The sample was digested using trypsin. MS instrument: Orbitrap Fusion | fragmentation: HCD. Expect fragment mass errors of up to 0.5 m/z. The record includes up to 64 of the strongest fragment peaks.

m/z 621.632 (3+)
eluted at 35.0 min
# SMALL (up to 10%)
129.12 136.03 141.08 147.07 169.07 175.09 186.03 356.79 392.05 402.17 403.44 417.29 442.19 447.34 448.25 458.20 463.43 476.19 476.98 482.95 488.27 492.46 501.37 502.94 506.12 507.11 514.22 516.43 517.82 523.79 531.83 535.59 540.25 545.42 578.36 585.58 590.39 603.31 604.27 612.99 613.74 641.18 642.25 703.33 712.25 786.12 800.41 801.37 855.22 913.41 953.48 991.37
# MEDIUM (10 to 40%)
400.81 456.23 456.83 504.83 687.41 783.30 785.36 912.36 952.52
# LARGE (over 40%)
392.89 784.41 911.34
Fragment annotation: 175.09 -> y1 +R, 402.17 -> y3 +QV, 501.37 -> y4 +V, 687.41 -> y6 +GE, 784.41 -> y7 +P, 392.89 -> y7++, 952.52 -> y9 +PA, 641.18 -> b5, 712.25 -> b6 +A, 783.30 -> b7 +A, 911.34 -> b8 +Q, 456.23 -> b8++, 504.83 -> b9++ +P, 540.25 -> b10++ +A, 147.07 -> a1, 603.31 -> y12-NH3++ or y12-H2O++, 785.36 -> y7 M+1, 912.36 -> b8 M+1, 953.48 -> y9 M+1
Ranking:
#1 C(pam)EEHAAAQPAPGEVQVR 0.70
Neutral mass: 1861.874 Da